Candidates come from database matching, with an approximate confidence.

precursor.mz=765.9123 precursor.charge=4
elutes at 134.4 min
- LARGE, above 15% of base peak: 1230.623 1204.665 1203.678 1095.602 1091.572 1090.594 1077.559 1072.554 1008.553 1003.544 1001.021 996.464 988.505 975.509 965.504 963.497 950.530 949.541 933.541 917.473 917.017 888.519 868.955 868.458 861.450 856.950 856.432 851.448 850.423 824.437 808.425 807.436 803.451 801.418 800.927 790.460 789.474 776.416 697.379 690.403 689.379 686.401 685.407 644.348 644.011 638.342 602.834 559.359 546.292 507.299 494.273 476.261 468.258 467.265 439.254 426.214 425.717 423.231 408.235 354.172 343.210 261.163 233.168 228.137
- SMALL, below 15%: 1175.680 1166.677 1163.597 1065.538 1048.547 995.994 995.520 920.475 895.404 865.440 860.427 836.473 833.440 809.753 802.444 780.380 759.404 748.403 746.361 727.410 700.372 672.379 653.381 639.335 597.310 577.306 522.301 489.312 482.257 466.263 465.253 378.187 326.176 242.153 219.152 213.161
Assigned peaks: 343.210 = y3, 836.473 = y7, 933.541 = y8, 467.265 = y8^2, 1230.623 = y10, 776.416 = y13^2, 868.458 = y15^2, 965.504 = y17^2, 644.011 = y17^3, 1001.021 = y18^2, 1065.538 = y19^2, 1163.597 = y21^2, 808.425 = y22^3, 261.163 = b2, 408.235 = b3, 507.299 = b4, 638.342 = b5, 995.994 = b18^2, 326.176 = y3-17, 233.168 = a2, 378.187 = int FVM, 644.348 = y17^3 iso1, 868.955 = y15^2 iso1
Leading candidate: FIFVMPPVEAPPPSLHAC(cam)HPPPWLAPR
Posterior probability: 0.99
Runners-up: nothing close
Calculated monoisotopic mass: 3059.5666 Da
Precursor mass error: +17.5 ppm
Matched intensity: 29%
Cleavages seen: 15 of 26
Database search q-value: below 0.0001
Protein: Helicase SRCAP (SRCAP, Q6ZRS2)
Residues: 1976-2002
Taxon: Homo sapiens
Observed mass: 3059.620 Da
Residues the ladder does not order: F1-I2, P7-V8, P13-S14, L15-A17, P21-L24, A25-R27

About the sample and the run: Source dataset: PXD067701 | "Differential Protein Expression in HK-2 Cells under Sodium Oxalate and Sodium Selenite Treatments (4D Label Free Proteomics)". Sample source (organism): Homo sapiens. Experimental condition: strain: HK-2; material: cells. The protein sample was treated with trypsin for digestion. The peptide ions were fragmented by HCD; the mass spectrometer was Q Exactive.